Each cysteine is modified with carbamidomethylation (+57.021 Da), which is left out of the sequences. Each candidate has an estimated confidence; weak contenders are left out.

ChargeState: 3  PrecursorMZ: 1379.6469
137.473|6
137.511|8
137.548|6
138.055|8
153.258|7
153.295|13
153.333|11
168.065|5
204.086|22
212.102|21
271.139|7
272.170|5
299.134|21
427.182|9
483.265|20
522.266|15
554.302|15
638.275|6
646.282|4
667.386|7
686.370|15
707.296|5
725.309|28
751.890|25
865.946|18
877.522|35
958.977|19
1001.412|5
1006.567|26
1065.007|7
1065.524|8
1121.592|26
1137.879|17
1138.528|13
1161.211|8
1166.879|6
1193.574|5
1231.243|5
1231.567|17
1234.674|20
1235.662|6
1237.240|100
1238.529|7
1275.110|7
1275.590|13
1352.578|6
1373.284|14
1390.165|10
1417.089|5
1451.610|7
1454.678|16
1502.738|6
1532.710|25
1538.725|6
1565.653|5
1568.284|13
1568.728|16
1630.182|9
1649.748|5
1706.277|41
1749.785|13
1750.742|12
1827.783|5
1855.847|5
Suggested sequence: QSLDPNSPYAGVETEYTRPDADLDMHLDEPILAPNPR (90%)
Precursor mass error: -5.9 ppm
Intensity explained: 41%
Bond coverage: 16 of 36
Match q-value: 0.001
Protein match: Purple acid phosphatase (Mp_7g10860, A0AAF6BY87)
Termini: one end was not made by the enzyme
Order taken from the database: Q1-V12, T14-E15, Y16-R18, P19-D20, A21-D22, L23-D24, P30-I31, P34-N35, P36-R37
Ion assignments: 212.102: internal PN; 272.170: y2; 299.134: internal PNS; 427.182: b4-NH3; 483.265: y4; 554.302: y5; 638.275: b6-NH3; 667.386: y6; 686.370: y12++; 725.309: b7-NH3; 751.890: y13++; 865.946: y15++; 877.522: y8; 958.977: y17++; 1006.567: y9; 1065.007: y19++; 1121.592: y10; 1234.674: y11; 1275.110: y22++; 1390.165: y24++; 1454.678: y25++

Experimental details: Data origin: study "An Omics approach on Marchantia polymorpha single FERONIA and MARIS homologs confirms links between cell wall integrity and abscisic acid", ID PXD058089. Taxonomy: Marchantia polymorpha. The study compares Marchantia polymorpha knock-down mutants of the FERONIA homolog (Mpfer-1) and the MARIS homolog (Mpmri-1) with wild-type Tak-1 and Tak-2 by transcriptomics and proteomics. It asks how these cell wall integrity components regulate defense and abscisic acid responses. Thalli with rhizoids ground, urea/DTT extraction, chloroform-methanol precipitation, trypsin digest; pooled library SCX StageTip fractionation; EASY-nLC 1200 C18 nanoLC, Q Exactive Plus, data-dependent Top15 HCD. Enzyme: trypsin. Peptides were fragmented with HCD and the spectra were recorded on Q Exactive Plus.